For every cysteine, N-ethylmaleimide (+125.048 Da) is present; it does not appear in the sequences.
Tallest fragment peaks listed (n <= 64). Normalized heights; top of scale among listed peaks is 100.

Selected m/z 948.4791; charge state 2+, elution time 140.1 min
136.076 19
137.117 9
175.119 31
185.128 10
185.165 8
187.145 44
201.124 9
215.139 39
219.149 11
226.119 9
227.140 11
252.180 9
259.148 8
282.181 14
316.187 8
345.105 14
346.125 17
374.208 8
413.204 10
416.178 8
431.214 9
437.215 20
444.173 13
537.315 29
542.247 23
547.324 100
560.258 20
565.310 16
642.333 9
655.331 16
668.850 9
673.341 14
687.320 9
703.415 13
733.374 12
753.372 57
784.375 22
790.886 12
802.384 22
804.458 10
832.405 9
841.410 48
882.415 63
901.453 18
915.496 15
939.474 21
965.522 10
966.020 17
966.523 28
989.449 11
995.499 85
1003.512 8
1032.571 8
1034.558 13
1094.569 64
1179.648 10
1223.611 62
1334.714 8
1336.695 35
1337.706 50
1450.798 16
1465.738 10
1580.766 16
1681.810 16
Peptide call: TLTDELEVIEGMKFDR
Chance of being right: 0.99
Molecular formula: C82H134N20O29S
Calculated monoisotopic mass: 1894.9346 Da
Error: +4.8 ppm
Cleavages seen: 12 of 15
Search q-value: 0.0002
Neutral mass: 1894.944 Da
Ions assigned:
175.119	y1
437.215	y3
565.310	y4
753.372	y6
882.415	y7
995.499	y8
1094.569	y9
1223.611	y10
1336.695	y11
668.850	y11^2
1465.738	y12
733.374	y12^2
1580.766	y13
790.886	y13^2
1681.810	y14
841.410	y14^2
215.139	b2
316.187	b3
431.214	b4
560.258	b5
673.341	b6
802.384	b7
901.453	b8
832.405	y14-H2O^2
413.204	b4-H2O
542.247	b5-H2O
655.331	b6-H2O
784.375	b7-H2O
187.145	a2
939.474	prec-H2O^2
346.125	int(TDE)
1337.706	y11 iso1

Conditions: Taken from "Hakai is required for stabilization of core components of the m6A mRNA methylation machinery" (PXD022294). The origin of the sample is Drosophila melanogaster. Conditions of this sample: strain: S2R+; material: cells; silac mix: Hakai knockdown (heavy) vs lacZ control knockdown (light), forward. Protein cleavage by trypsin. Recorded with HCD fragmentation (instrument: Q Exactive Plus).